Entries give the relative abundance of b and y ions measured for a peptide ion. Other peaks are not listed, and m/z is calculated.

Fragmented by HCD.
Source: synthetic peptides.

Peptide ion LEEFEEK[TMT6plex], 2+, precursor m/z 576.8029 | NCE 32
243.134	96	b2
372.177	37	b3
376.276	74	y1
391.218	5	y4++
505.318	99	y2
519.245	5	b4
520.261	3	y6++
634.361	100	y3
648.288	1	b5
781.429	79	y4
910.472	61	y5
1039.515	7	y6

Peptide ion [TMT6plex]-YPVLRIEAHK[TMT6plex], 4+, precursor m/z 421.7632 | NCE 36
257.171	31	y2++
292.690	8	y3++
357.211	3	y4++
376.276	100	y1
393.234	54	b1
413.753	4	y5++
429.774	19	b5++
431.273	8	y9+++
436.926	2	b9+++
486.316	7	b6++
490.286	4	b2
491.803	3	y6++
513.335	14	y2
548.345	13	y7++
550.837	97	b7++
584.372	7	y3
586.355	33	b8++
589.355	15	b3
597.880	6	y8++
646.406	19	y9++
654.885	3	b9++
702.439	4	b4
713.414	3	y4
826.498	2	y5
1100.667	1	b7

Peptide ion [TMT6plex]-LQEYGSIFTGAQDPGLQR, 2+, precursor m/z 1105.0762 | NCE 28
175.119	3	y1
343.254	6	b1
471.313	4	b2
570.336	100	y5
600.355	6	b3
685.363	1	y6
763.419	4	b4
820.440	2	b5
907.472	3	b6
941.480	2	y9
1020.556	5	b7
1042.528	1	y10
1167.625	3	b8
1189.596	3	y11
1268.672	2	b9
1389.712	1	y13
1396.731	1	b11
1446.734	2	y14
1609.797	2	y15
1639.817	23	b13

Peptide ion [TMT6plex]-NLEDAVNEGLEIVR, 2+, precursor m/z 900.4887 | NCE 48
175.119	86	y1
274.187	14	y2
344.213	100	b1
387.271	26	y3
457.297	23	b2
516.314	5	y4
586.340	20	b3
629.398	7	y5
686.420	24	y6
701.367	89	b4
772.404	56	b5
815.462	3	y7
871.472	19	b6
929.505	4	y8
985.515	8	b7
1099.611	17	y10
1114.558	4	b8
1171.579	6	b9
1214.638	5	y11
1343.680	2	y12

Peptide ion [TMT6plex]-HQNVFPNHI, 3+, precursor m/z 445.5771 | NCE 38
132.102	2	y1
184.118	12	b1++
240.632	3	y4++
248.147	45	b2++
269.161	50	y2
305.169	100	b3++
354.703	24	b4++
367.229	88	b1
383.204	11	y3
428.237	1	b5++
480.257	24	y4
495.288	27	b2
609.331	36	b3
627.325	9	y5
708.399	13	b4
855.467	5	b5

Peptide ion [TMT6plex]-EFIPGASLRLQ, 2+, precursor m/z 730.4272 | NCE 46
147.076	12	y1
260.160	7	y2
359.213	100	b1
416.262	4	y3
506.281	90	b2
529.346	4	y4
600.851	1	b9++
616.378	4	y5
619.365	60	b3
687.415	2	y6
744.436	6	y7
773.440	15	b5
841.489	33	y8
844.477	8	b6
931.509	7	b7
954.573	5	y9
1044.593	2	b8
1101.641	9	y10

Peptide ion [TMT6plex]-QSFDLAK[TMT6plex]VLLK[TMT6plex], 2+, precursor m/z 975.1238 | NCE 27
358.229	30	b1
376.276	64	y1
445.261	15	b2
489.360	32	y2
592.329	19	b3
602.444	28	y3
621.949	100	y7++
701.512	31	y4
707.356	77	b4
730.948	38	b9++
787.490	56	b10++
796.513	17	y10++
1058.770	18	y5
1129.807	17	y6
1242.891	39	y7
1248.735	24	b7
1573.972	25	b10
1592.019	18	y10